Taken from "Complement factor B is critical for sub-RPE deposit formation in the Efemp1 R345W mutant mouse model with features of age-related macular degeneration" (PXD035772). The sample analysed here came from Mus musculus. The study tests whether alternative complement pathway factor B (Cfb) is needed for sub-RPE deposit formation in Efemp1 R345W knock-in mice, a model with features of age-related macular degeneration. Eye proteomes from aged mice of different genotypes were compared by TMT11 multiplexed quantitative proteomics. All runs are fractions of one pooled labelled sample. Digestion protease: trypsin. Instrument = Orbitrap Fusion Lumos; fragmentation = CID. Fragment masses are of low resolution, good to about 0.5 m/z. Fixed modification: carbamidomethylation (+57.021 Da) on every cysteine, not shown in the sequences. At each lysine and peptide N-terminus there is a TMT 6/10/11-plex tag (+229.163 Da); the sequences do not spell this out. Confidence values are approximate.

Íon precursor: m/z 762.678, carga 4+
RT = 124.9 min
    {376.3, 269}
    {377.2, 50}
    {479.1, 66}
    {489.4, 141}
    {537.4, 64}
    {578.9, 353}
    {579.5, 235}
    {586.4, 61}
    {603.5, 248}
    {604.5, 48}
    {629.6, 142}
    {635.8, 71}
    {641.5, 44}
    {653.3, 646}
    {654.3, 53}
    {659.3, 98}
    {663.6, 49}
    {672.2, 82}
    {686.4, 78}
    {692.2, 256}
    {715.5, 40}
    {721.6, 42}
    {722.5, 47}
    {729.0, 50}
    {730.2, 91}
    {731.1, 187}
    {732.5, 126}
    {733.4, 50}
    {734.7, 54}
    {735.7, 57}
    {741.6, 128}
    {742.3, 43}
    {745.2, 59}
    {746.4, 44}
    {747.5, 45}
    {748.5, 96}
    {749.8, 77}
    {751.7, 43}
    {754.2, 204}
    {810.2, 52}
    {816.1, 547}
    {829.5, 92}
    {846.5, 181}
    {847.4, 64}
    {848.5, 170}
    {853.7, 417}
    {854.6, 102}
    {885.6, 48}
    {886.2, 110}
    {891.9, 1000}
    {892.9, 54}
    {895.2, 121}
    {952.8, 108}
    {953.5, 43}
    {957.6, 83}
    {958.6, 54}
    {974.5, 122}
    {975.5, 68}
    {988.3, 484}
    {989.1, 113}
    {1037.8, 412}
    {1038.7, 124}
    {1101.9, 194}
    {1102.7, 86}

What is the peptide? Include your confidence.
ETSQVILRPGPSPNPTAVQNENLK
Match probability: 99%

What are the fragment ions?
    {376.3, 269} y1
    {377.2, 50} y1 iso1
    {479.1, 66} ?
    {489.4, 141} y2
    {537.4, 64} y7 2+
    {578.9, 353} b8 2+
    {579.5, 235} ?
    {586.4, 61} y3-NH3
    {603.5, 248} y3
    {604.5, 48} y3 iso1
    {629.6, 142} ?
    {635.8, 71} ?
    {641.5, 44} ?
    {653.3, 646} ?
    {654.3, 53} ?
    {659.3, 98} ?
    {663.6, 49} ?
    {672.2, 82} y10 2+
    {686.4, 78} ?
    {692.2, 256} ?
    {715.5, 40} ?
    {721.6, 42} ?
    {722.5, 47} ?
    {729.0, 50} y11 2+
    {730.2, 91} ?
    {731.1, 187} ?
    {732.5, 126} y4
    {733.4, 50} y4 iso1
    {734.7, 54} ?
    {735.7, 57} ?
    {741.6, 128} ?
    {742.3, 43} ?
    {745.2, 59} ?
    {746.4, 44} ?
    {747.5, 45} ?
    {748.5, 96} ?
    {749.8, 77} ?
    {751.7, 43} ?
    {754.2, 204} ?
    {810.2, 52} ?
    {816.1, 547} ?
    {829.5, 92} ?
    {846.5, 181} y5
    {847.4, 64} y5 iso1
    {848.5, 170} ?
    {853.7, 417} b14 2+
    {854.6, 102} ?
    {885.6, 48} ?
    {886.2, 110} ?
    {891.9, 1000} ?
    {892.9, 54} ?
    {895.2, 121} ?
    {952.8, 108} b16 2+
    {953.5, 43} ?
    {957.6, 83} y6-NH3
    {958.6, 54} y6-NH3 iso1
    {974.5, 122} y6
    {975.5, 68} y6 iso1
    {988.3, 484} b17 2+
    {989.1, 113} ?
    {1037.8, 412} b18 2+
    {1038.7, 124} ?
    {1101.9, 194} b19 2+
    {1102.7, 86} ?